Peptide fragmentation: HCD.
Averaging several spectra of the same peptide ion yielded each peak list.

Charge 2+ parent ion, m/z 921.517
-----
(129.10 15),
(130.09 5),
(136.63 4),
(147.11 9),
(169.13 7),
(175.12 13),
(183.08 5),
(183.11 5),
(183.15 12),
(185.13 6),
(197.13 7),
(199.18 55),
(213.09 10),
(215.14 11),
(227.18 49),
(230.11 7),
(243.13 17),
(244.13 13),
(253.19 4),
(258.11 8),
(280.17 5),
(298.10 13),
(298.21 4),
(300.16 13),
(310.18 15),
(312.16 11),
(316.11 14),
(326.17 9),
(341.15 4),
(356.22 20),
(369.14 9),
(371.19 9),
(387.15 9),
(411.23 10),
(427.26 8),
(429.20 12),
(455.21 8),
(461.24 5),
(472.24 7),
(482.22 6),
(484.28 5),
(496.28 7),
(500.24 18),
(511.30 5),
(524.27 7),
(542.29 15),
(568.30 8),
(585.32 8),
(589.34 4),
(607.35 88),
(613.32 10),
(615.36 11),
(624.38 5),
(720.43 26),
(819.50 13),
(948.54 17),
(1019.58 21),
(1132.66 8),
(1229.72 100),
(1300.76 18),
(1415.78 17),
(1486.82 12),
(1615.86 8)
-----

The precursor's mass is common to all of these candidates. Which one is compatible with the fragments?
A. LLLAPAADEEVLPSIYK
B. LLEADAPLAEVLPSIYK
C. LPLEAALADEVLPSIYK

Chosen: B (LLEADAPLAEVLPSIYK). Matching the b and y ions to the spectrum gives 8 for A, 19 for B and 6 for C.

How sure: confident
Explained peaks: 129.10 -> y1-H2O; 130.09 -> y1-NH3; 147.11 -> y1; 185.13 -> int(LA); 199.18 -> a2; 215.14 -> int(LE-CO); 227.18 -> b2; 243.13 -> int(LE); 258.11 -> int(ADA); 298.10 -> int(EAD-H2O); 300.16 -> int(AEV); 310.18 -> y2; 316.11 -> int(EAD); 356.22 -> b3; 387.15 -> int(EADA); 411.23 -> int(PLAE); 427.26 -> b4; 429.20 -> int(LEAD); 461.24 -> int(PSIY); 524.27 -> b5-H2O; 542.29 -> b5; 585.32 -> a6; 589.34 -> y5-H2O; 607.35 -> y5; 613.32 -> b6; 615.36 -> y11²⁺; 720.43 -> y6; 819.50 -> y7; 948.54 -> y8; 1019.58 -> y9; 1132.66 -> y10; 1229.72 -> y11; 1300.76 -> y12; 1415.78 -> y13; 1486.82 -> y14; 1615.86 -> y15